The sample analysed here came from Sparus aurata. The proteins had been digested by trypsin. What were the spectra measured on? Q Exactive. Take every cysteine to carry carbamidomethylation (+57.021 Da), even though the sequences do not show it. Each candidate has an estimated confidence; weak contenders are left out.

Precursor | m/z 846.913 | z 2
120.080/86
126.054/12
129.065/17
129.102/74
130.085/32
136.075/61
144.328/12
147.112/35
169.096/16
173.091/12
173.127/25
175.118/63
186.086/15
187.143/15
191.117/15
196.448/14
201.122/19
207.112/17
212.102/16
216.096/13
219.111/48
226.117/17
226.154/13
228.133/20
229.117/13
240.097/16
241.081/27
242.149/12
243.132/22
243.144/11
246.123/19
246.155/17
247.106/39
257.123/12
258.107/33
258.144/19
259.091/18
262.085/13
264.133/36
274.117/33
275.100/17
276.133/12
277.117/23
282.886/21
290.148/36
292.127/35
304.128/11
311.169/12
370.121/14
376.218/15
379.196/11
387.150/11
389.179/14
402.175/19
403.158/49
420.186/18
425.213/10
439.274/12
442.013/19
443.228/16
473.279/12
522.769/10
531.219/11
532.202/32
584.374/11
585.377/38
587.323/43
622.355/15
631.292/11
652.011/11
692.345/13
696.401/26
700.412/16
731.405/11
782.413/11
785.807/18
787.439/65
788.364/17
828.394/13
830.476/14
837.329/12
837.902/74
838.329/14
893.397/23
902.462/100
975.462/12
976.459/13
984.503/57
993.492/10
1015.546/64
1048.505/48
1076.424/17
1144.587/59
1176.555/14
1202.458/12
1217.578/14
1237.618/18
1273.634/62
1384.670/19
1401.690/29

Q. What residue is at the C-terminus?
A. The residue is arginine (R).

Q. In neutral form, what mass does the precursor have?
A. In daltons, 1691.811, from (m/z − 1.00728) × 2.

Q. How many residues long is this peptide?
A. 14 amino acid residues.

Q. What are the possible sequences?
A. QYQEEIDSLNQVAR [0.99]

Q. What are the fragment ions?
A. y8 902.462, precursor-18^2 837.902, y7 787.439, y9 1015.546, y1 175.118, y11 1273.634, imm(Y) 136.075, y10 1144.587, b3-17 403.158, y5 587.323, a2 264.133, b2 292.127, b2-18 274.117, b4-17 532.202, y12 1401.690, y12-17 1384.670, b3-18 402.175, b3 420.186, b2-17 275.100, y2 246.155, y8-17^2 443.228, y6 700.412, y12-18^2 692.345, y4 473.279, b4-18 531.219, internal-QEE 387.150

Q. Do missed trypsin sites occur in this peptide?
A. No site was missed.